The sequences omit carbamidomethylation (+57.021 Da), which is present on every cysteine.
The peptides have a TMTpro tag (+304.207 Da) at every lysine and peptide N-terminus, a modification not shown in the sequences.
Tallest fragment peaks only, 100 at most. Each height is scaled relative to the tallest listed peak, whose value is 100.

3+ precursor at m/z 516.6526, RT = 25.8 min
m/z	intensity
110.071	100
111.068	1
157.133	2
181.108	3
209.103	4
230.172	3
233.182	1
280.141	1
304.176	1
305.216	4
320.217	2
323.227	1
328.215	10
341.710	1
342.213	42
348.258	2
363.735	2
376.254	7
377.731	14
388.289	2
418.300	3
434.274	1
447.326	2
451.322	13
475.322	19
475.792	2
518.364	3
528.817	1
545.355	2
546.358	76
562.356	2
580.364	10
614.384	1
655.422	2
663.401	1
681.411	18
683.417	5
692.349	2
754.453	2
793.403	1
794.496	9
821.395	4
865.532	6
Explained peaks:
451.322 y1
580.364 y2
681.411 y3
794.496 y4
865.532 y5
376.254 b1
475.322 b2
546.358 b3
683.417 b4
342.213 b4 2+
754.453 b5
377.731 b5 2+
434.274 b6 2+
562.356 y2-H2O
663.401 y3-H2O
475.792 b7-H2O 2+
348.258 a1
447.326 a2
518.364 a3
655.422 a4
181.108 internal-AH-CO
209.103 internal-AH
280.141 internal-AHA
110.071 imm H
305.216 tag ion
Leading candidate: AVAHALTEK
Confidence: very strong
Alternative assignments: n/a
Modifications: only the fixed ones
Formula: C57[13C]14H120N14[15N]4O19
Calculated monoisotopic mass: 1546.9328 Da
Matched intensity: 89%
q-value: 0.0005
Taxon: Homo sapiens
Precursor neutral mass: 1546.936 Da
Specificity: one end was not made by the enzyme
Residues the ladder does not order: none

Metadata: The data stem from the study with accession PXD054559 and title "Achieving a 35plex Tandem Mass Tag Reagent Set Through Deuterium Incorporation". The sample comes from Homo sapiens. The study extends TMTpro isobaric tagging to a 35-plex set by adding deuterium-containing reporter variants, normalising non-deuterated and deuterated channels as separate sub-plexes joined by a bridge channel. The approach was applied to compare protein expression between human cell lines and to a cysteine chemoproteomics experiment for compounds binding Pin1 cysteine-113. Experimental condition: material: cells. The enzyme used for digestion was trypsin. Which fragmentation method? HCD.